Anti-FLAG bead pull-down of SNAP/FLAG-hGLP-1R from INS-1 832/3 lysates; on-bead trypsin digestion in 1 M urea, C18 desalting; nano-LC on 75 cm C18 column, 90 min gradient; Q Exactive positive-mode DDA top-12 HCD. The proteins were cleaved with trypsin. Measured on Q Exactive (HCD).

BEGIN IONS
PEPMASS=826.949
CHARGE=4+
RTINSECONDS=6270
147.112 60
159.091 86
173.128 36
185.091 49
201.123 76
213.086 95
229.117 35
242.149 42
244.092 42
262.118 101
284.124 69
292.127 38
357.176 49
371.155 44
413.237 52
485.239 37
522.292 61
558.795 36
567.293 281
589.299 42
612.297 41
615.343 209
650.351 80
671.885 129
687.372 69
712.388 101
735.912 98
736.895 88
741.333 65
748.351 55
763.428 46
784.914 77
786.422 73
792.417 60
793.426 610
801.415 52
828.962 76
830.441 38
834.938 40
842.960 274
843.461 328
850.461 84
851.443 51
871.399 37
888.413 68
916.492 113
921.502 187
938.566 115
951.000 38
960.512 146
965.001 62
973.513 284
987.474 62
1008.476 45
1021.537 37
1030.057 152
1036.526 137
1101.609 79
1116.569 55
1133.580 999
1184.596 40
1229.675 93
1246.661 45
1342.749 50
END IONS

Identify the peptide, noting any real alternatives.
1) LPINHHIIYQLQDVFNLLPDASLQEFVK	99%

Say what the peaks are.
147.112  y1
522.292  y4
650.351  y5
763.428  y6
850.461  y7
921.502  y8
1036.526  y9
1133.580  y10
567.293  y10^2
1246.661  y11
712.388  b6
413.237  b7^2
1101.609  b9
1229.675  b10
615.343  b10^2
1342.749  b11
671.885  b11^2
735.912  b12^2
793.426  b13^2
842.960  b14^2
916.492  b15^2
973.513  b16^2
1030.057  b17^2
784.914  b13-17^2
965.001  b16-17^2
1021.537  b17-17^2
173.128  int(SL-28)
185.091  int(PD-28)
201.123  int(SL)
213.086  int(PD)
242.149  int(QL)
244.092  int(QD)
262.118  int(FN)
284.124  int(PDA)
292.127  int(YQ)
357.176  int(LQD)
371.155  int(PDAS)
612.297  int(PDASLQ)
843.461  b14^2 13C

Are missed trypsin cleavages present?
Zero.